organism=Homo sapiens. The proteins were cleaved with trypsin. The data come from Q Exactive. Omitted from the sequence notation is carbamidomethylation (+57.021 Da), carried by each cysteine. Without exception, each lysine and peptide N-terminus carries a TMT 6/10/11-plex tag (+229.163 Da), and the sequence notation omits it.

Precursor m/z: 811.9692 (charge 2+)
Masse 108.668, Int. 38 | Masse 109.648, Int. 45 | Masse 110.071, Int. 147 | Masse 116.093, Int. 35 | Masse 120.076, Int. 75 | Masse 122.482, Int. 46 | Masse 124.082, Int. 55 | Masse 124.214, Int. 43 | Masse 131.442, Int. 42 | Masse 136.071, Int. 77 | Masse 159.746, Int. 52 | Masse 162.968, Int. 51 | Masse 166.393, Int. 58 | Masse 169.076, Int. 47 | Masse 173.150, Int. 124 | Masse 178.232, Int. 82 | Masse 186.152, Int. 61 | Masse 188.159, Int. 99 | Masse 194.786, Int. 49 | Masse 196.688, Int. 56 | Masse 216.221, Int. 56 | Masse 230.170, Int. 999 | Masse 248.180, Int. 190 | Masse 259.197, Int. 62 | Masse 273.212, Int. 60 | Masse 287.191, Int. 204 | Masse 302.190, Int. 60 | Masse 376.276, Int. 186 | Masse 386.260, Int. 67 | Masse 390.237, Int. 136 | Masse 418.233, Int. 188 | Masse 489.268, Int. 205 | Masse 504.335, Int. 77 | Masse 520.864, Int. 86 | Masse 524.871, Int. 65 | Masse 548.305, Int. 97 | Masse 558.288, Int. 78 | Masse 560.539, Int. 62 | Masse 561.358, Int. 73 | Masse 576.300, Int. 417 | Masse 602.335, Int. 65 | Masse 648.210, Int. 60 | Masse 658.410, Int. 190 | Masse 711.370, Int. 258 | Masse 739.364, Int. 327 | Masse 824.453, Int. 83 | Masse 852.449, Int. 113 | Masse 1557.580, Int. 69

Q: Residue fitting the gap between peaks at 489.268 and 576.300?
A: The residue mass of serine (S) is 87.032, which matches the gap of 87.032.

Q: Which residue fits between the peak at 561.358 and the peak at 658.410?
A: With a residue mass of 97.053, proline (P) matches the gap of 97.052.

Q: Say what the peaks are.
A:
y1	376.276
y2	504.335
y3	561.358
y4	658.410
b1	287.191
b2	418.233
b3	489.268
b4	576.300
b5	739.364
b6	852.449
b4-H2O	558.288
a1	259.197
a2	390.237
a4	548.305
a5	711.370
a6	824.453
cleaved tag	230.170

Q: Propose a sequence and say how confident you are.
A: GMASYLLPGQK
ID confidence: 0.99
Runners-up: none

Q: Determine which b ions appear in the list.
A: b1, b2, b3, b4, b5 and b6.

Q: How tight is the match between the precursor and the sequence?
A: Expected m/z 811.9706; deviation -1.8 ppm.